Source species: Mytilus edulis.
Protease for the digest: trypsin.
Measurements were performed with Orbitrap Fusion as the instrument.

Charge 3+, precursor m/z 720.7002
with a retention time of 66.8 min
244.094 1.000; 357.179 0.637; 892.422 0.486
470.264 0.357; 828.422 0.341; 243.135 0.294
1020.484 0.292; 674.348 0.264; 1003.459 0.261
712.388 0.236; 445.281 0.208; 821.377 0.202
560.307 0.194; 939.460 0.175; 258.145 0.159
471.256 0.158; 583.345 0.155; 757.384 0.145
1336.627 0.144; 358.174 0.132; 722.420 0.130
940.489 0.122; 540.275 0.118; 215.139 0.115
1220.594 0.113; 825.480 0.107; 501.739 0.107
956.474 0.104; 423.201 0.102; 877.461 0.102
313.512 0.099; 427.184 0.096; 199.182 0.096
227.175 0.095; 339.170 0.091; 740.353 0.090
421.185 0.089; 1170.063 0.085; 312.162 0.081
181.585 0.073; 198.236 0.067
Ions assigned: 445.28 y4; 560.31 y5 +D; 674.35 y6 +N; 821.38 y7 +M(ox); 892.42 y8 +A; 1020.48 y9 +Q; 1220.59 y11 +SL; 244.09 b2 +N(deam)Q; 357.18 b3 +L; 470.26 b4 +I; 583.35 b5 +I; 712.39 b6 +E; 825.48 b7 +I; 940.49 b8 +D; 258.15 y2-NH3; 757.38 y7-CH4SO; 828.42 y8-CH4SO; 1003.46 y9-NH3; 501.74 y9-H2O++; 339.17 b3-H2O; 199.18 int(LI-CO); 215.14 int(IE-CO); 227.18 int(LI); 243.14 int(IE)
Suggested sequence: N(deam)QLIIEIDSLQAM(ox)NDGLQK
Probability correct: 0.65
Other contenders: NQ(deam)LIIEIDSLQAM(ox)NDGLQK (0.35)
The site of the modification is ambiguous.
Species: Mytilus edulis; Neutral mass: 2159.079 Da